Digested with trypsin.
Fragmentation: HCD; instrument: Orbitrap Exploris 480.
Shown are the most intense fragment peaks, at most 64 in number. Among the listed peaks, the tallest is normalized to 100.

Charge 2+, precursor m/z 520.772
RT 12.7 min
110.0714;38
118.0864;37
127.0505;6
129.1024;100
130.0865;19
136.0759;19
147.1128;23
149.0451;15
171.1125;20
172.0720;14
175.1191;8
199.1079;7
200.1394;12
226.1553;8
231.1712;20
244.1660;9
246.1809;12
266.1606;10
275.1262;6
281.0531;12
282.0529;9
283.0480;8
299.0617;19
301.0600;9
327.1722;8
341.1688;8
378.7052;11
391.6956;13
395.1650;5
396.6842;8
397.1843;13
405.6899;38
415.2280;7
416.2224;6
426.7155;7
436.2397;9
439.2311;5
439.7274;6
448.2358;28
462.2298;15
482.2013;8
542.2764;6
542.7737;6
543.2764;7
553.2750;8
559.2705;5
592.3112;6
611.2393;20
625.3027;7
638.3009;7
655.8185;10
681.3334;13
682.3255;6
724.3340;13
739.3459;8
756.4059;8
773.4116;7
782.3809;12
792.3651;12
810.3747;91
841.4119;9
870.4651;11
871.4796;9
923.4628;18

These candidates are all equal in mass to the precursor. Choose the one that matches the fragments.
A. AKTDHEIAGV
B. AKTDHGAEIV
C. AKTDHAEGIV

Option: B; peptide: AKTDHGAEIV.

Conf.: confident
Assignments: 118.0864: y1 +V; 231.1712: y2 +I; 841.4119: y8; 200.1394: b2 +AK; 553.2750: b5 +TDH; 681.3334: b7 +GA; 341.1688: b7^2; 810.3747: b8 +E; 405.6899: b8^2; 923.4628: b9 +I; 462.2298: b9^2; 792.3651: b8-H2O; 396.6842: b8-H2O^2; 397.1843: b8-NH3^2; 782.3809: a8; 395.1650: int(HGAE); 110.0714: imm H